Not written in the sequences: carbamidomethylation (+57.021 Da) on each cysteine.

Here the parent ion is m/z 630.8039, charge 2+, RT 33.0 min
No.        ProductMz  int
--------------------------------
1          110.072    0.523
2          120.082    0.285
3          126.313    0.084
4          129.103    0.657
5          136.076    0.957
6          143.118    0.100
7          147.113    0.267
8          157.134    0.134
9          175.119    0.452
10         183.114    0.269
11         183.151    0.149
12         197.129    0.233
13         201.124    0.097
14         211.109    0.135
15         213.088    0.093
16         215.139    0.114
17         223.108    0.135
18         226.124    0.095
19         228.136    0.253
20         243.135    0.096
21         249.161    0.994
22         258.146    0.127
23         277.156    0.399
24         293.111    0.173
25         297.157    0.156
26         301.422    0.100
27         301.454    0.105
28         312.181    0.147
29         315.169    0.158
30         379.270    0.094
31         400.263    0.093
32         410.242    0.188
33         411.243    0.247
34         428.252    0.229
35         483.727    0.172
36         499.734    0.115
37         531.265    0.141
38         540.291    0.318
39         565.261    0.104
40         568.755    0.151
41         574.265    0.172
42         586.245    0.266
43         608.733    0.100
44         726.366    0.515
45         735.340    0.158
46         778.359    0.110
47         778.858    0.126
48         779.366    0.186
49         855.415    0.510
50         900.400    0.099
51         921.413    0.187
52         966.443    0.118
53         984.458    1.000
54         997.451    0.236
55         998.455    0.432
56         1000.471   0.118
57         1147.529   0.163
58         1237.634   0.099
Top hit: LYEEWEVHR, very high
Molecular formula: C58H81N15O17
Calculated mass: 1259.5935 Da
Error: -0.2 ppm
Protein: Transcription factor 25 (tcf25, Q68EJ4)
Residues: 371-379
Species: Danio rerio
Fragment ions: 110.072 (immonium H), 136.076 (immonium Y), 175.119 (y1), 249.161 (a2), 277.156 (b2), 312.181 (y2), 483.727 (y7-H2O^2+), 540.291 (y4), 565.261 (y8-H2O^2+), 574.265 (y8^2+), 726.366 (y5), 855.415 (y6), 966.443 (y7-H2O), 984.458 (y7), 1147.529 (y8)

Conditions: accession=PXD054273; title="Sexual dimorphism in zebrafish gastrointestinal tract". Organism of origin: Danio rerio. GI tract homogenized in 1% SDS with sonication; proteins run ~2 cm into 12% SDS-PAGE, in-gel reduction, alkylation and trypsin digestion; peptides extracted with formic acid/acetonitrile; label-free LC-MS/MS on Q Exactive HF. Experimental condition: material: gastrointestinal tract. The protein sample was treated with trypsin for digestion. Spectra from Q Exactive HF, fragmentation method HCD.